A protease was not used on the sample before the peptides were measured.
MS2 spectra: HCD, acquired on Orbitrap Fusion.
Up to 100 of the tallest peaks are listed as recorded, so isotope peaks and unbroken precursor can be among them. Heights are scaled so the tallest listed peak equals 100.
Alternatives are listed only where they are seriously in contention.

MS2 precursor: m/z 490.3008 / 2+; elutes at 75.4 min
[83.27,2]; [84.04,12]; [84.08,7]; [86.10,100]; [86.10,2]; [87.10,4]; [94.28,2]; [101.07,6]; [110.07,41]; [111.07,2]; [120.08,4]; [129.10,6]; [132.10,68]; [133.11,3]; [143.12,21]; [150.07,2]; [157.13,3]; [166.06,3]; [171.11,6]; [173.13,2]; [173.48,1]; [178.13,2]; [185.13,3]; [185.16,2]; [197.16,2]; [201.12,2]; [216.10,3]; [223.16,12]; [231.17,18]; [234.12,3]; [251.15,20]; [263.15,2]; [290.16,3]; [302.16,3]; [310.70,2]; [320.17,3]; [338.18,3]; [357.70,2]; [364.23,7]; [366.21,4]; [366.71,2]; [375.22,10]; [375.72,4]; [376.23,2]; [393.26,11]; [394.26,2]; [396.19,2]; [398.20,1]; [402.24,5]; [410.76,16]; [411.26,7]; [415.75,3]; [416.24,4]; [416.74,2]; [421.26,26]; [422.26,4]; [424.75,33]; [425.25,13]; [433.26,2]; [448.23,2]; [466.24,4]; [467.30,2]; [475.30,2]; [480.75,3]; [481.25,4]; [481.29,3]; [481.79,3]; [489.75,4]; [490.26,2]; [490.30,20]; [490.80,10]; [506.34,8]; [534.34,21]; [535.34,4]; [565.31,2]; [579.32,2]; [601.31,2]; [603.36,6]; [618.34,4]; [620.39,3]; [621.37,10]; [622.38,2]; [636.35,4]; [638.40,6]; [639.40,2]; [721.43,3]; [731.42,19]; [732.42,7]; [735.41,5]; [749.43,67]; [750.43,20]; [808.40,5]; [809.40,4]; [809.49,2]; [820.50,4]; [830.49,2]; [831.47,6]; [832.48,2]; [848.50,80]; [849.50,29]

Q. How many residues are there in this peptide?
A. The peptide has 9 residues.

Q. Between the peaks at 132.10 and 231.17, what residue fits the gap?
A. The spacing comes out at 99.07. That corresponds to valine (V), residue mass 99.07.

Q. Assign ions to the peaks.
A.
  84.04 Imm-Q-NH3
  86.10 Imm-L/I
  87.10 Imm-L/I isotope
  101.07 Imm-Q
  110.07 Imm-H
  111.07 Imm-H isotope
  132.10 y(1)
  133.11 y(1) isotope
  143.12 a(2)
  171.11 b(2)
  173.13 internal IS-CO
  201.12 internal IS
  216.10 internal SQ
  223.16 internal IH-CO
  231.17 y(2)
  251.15 internal IH
  320.17 internal HIS-H2O
  338.18 internal HIS
  364.23 internal LIH
  366.21 b(7)-H2O^2
  366.71 b(7)-NH3^2
  375.22 b(7)^2
  375.72 b(7)^2 isotope
  393.26 a(4)
  394.26 a(4) isotope
  415.75 b(8)-H2O^2
  416.24 b(8)-NH3^2
  416.74 b(8)-NH3^2 isotope
  421.26 b(4)
  422.26 b(4) isotope
  424.75 b(8)^2
  425.25 b(8)^2 isotope
  466.24 internal HISQ
  481.29 precursor-H2O^2
  481.79 precursor-NH3^2
  490.30 precursor^2
  490.80 precursor^2 isotope
  506.34 a(5)
  534.34 b(5)
  535.34 b(5) isotope
  603.36 b(6)-H2O
  621.37 b(6)
  622.38 b(6) isotope
  721.43 a(7)
  731.42 b(7)-H2O
  732.42 b(7)-H2O isotope
  749.43 b(7)
  750.43 b(7) isotope
  809.49 y(7)
  820.50 a(8)
  830.49 b(8)-H2O
  831.47 b(8)-NH3
  832.48 b(8)-NH3 isotope
  848.50 b(8)
  849.50 b(8) isotope

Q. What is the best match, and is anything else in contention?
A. GLIHISQVI
Certainty: 99%